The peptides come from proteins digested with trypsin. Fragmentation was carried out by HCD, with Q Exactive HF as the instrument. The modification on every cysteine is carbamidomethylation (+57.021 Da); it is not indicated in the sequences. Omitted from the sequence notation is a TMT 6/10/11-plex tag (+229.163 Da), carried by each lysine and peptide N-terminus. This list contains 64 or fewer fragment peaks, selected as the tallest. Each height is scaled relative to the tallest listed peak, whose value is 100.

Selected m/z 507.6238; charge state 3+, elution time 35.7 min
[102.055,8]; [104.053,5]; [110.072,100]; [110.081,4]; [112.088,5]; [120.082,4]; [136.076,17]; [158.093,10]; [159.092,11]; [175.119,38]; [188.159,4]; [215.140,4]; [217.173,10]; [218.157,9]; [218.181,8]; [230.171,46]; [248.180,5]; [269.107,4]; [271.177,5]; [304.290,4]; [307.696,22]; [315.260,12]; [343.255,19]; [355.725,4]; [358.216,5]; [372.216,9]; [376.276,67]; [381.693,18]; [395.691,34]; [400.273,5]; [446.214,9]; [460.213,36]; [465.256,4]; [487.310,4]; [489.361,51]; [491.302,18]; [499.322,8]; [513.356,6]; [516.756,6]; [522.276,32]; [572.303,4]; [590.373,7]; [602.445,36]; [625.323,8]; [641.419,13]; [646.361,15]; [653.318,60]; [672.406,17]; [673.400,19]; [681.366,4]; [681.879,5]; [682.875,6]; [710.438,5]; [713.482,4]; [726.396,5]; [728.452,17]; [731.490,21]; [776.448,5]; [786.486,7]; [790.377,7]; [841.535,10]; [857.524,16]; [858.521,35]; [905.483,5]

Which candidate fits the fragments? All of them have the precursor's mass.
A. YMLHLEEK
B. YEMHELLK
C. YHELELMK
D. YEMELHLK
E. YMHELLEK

B, namely YEMHELLK. Matching b and y ions: 1 for A, 10 for B, 1 for C, 5 for D and 4 for E.

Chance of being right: 99%
Annotation: imm. E 102.055, imm. M 104.053, imm. H 110.072, imm. Y 136.076, whole tag 230.171, MH internal 269.107, y1 376.276, b4 2+ 395.691, b5 2+ 460.213, y2 489.361, b6 2+ 516.756, b2 522.276, y3 602.445, a3 625.323, b3 653.318, y4-H2O 713.482, y4 731.490, b4 790.377